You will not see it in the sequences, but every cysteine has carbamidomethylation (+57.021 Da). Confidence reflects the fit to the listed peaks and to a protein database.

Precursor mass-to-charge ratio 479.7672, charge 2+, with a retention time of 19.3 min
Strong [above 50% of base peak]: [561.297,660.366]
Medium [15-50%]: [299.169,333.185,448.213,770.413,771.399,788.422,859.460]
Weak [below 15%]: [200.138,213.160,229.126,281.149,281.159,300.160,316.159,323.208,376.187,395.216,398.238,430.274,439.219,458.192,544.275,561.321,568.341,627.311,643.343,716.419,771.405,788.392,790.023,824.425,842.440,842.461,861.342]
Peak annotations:
m/z 213.16: int(VI)
m/z 229.13: y2-17
m/z 281.15: y5^2
m/z 281.16: b3-18
m/z 299.17: b3
m/z 316.16: y3-17
m/z 333.19: y3
m/z 398.24: b4
m/z 448.21: y4
m/z 544.28: y5-17
m/z 561.30: y5
m/z 643.34: y6-17
m/z 660.37: y6
m/z 770.41: y7-18
m/z 771.40: y7-17
m/z 788.42: y7
m/z 842.44: y8-17
m/z 859.46: y8
Top candidate: VAQVIDSAR
Reliability: 0.99
Close rivals: none in contention
PTMs: none | Chemical formula: C40H71N13O14 | Explained intensity: 91% | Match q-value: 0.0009 | From protein: ATP-dependent Clp protease adapter protein ClpS (clpS, B8GZM8) | Taxon: Caulobacter vibrioides | Observed mass: 957.520 Da

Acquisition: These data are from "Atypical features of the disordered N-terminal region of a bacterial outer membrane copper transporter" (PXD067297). Taxon: Caulobacter vibrioides NA1000. Sample conditions: strain: NA1000; medium: PYE. Proteins were proteolysed with trypsin. MS used: timsTOF Pro.